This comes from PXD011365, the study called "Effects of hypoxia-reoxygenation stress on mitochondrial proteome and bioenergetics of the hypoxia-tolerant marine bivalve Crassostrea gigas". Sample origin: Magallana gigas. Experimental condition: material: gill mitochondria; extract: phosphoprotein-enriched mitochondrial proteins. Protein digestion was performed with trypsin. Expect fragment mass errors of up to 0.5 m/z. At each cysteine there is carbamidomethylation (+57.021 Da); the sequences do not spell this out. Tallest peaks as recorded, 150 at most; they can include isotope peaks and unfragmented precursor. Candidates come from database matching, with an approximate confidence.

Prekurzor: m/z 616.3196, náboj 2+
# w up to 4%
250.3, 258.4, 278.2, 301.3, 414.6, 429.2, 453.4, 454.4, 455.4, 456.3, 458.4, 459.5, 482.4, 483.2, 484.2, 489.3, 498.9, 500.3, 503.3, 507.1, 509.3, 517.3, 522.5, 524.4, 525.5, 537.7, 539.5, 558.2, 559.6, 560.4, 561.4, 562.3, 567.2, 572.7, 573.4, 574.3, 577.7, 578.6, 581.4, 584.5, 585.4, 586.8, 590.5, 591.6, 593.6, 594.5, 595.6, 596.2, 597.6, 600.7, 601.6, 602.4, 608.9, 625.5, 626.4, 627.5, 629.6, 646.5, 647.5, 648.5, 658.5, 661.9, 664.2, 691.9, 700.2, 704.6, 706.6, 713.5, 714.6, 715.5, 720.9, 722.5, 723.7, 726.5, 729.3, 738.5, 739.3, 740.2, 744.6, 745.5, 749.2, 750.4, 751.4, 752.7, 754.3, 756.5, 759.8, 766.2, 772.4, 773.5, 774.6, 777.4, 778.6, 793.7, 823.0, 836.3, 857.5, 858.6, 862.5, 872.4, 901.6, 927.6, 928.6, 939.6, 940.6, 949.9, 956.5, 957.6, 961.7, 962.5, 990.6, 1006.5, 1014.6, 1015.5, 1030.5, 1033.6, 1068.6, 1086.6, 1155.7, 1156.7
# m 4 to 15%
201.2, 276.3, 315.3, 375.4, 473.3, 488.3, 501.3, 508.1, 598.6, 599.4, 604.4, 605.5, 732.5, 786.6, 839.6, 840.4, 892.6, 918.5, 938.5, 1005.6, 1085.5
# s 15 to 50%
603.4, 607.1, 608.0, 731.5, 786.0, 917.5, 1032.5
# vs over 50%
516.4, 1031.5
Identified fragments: 276.3 (y2 +EK); 375.4 (y3 +V); 488.3 (y4 +L); 603.4 (y5 +D); 731.5 (y6 +Q); 917.5 (y7 +W); 1031.5 (y8 +N); 516.4 (y8²⁺); 201.2 (b2 +SI); 315.3 (b3 +N); 501.3 (b4 +W); 744.6 (b6 +QD); 857.5 (b7 +L); 956.5 (b8 +V); 1085.5 (b9 +E); 585.4 (y5-H2O); 483.2 (b4-H2O); 839.6 (b7-H2O); 938.5 (b8-H2O); 473.3 (a4); 607.1 (precursor-H2O²⁺); 489.3 (y4 iso1); 604.4 (y5 iso1); 732.5 (y6 iso1); 745.5 (b6 iso1); 918.5 (y7 iso1); 957.6 (b8 iso1); 1032.5 (y8 iso1); 1086.6 (b9 iso1)
Best hit: SINWQDLVEK
Est. probability: 0.99
Modifications: none; Intensity explained: 54%; Bond coverage: 8 of 9; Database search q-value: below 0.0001